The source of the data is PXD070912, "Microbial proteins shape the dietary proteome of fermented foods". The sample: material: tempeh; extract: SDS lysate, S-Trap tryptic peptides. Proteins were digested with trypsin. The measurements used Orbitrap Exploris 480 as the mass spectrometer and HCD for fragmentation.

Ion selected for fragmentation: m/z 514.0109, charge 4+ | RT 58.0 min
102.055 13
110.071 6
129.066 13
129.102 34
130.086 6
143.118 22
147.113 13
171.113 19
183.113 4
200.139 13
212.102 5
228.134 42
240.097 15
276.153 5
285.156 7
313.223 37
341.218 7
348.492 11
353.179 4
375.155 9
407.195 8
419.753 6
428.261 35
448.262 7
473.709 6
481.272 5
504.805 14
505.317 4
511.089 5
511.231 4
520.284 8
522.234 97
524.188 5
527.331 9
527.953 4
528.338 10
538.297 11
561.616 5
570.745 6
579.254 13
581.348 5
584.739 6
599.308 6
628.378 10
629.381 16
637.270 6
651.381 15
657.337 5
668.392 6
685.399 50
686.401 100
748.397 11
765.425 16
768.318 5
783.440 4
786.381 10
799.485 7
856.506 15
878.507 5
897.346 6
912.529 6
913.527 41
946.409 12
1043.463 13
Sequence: EQLKGINLNPC[Carbamidomethyl]EHIMEK
How sure: 99%
Mods: carbamidomethylation on C11
Calculated monoisotopic mass: 2052.0132 Da
Share of listed intensity explained: 42%
Cleavages seen: 12 of 16
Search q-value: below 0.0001
Measured neutral mass: 2052.014 Da
Ion assignments:
ion	m/z
y1	147.113
y2	276.153
y3	407.195
y4	520.284
y5	657.337
y6	786.381
y7	946.409
y7(2+)	473.709
y8	1043.463
y8(2+)	522.234
y8(3+)	348.492
y9(2+)	579.254
y14(3+)	561.616
y15(3+)	599.308
b7	783.440
y1-H2O	129.102
y1-NH3	130.086
y9-NH3(2+)	570.745
b2-H2O	240.097
b3-H2O	353.179
b4-H2O	481.272
b5-H2O	538.297
b6-H2O	651.381
b7-H2O	765.425
b8-H2O	878.507
a1	102.055
internal GIN	285.156
internal INL	341.218
internal EHIM	511.231
internal PC[Carbamidomethyl]EH	524.188
internal PC[Carbamidomethyl]EHI	637.270
internal PC[Carbamidomethyl]EHIM	768.318
immonium H	110.071